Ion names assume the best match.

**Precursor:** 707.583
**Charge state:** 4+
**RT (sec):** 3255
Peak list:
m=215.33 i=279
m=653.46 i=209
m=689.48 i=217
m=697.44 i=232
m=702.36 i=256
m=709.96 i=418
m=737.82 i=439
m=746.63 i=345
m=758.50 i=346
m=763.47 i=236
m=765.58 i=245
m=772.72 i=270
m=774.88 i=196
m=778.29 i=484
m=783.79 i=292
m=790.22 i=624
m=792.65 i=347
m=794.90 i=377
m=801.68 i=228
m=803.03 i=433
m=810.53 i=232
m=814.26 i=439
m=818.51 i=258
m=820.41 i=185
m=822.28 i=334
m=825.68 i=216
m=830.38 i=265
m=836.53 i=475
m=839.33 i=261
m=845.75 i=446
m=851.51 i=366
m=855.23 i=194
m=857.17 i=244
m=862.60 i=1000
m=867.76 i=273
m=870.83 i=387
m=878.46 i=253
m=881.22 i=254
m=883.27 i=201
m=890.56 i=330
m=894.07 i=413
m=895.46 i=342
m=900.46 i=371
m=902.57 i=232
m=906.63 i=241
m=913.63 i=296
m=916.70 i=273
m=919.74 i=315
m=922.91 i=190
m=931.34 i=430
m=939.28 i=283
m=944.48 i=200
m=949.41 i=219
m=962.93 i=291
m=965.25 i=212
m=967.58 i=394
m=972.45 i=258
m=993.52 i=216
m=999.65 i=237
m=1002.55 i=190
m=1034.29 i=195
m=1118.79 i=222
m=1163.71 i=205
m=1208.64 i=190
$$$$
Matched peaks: {"836.53": "y7", "1208.64": "y10 +ENE", "709.96": "y12²⁺ +PI", "774.88": "y13²⁺ +E", "939.28": "y16²⁺ +SEN", "1118.79": "y19²⁺ +DDK", "862.60": "y22³⁺ +FAM", "900.46": "y23³⁺ +I", "822.28": "b7", "810.53": "b14²⁺", "922.91": "b16-H2O²⁺", "765.58": "y6 or y13-H2O²⁺", "818.51": "y7-H2O or b21³⁺"}
Candidate sequences:
#1 EIFAMDDKSENEPIENEAARYDLK: firm, 99%
PTMs: none
Elemental formula: C121H187N31O45S
Bonds covered: 9 of 23
Species: Pogona vitticeps

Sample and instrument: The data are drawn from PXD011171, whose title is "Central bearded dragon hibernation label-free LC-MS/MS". Sample organism: Pogona vitticeps. Digestion of the proteins employed trypsin. What were the spectra measured on? Orbitrap Fusion Lumos. MS2 resolution: low (0.5 m/z tolerance).